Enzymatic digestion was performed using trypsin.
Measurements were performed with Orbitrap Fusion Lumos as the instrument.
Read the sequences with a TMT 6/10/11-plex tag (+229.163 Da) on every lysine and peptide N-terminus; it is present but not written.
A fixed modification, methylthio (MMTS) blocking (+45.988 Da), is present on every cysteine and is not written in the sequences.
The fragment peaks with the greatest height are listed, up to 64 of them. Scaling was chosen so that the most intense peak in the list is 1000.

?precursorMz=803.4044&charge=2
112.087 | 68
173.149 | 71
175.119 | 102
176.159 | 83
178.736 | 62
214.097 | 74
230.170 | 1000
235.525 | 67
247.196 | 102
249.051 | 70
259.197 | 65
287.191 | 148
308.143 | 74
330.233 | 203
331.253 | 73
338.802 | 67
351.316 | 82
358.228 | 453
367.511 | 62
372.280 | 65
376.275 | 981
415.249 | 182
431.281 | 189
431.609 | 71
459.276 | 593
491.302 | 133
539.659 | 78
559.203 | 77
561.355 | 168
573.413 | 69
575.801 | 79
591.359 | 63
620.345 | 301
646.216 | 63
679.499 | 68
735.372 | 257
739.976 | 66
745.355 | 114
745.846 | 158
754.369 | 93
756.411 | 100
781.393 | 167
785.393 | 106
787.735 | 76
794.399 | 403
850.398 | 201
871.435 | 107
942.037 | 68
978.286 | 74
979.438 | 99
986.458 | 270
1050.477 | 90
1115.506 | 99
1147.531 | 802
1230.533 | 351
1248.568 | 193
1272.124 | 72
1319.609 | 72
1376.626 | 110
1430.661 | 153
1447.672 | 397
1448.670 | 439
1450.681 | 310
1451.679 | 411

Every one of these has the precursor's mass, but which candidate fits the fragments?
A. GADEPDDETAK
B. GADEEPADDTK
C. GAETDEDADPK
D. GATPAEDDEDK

Answer: D
b and y ions matched in the spectrum: 6 for A, 6 for B, 6 for C and 18 for D.

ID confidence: 99%
Fragment ions: 230.170 (whole tag), 259.197 (a1), 287.191 (b1), 330.233 (a2), 358.228 (b2), 376.275 (y1), 431.281 (a3), 459.276 (b3), 491.302 (y2), 620.345 (y3), 735.372 (y4), 756.411 (b6), 794.399 (precursor-H2O^2+), 850.398 (y5), 871.435 (b7), 979.438 (y6), 986.458 (b8), 1050.477 (y7), 1115.506 (b9), 1147.531 (y8), 1230.533 (b10), 1248.568 (y9), 1319.609 (y10)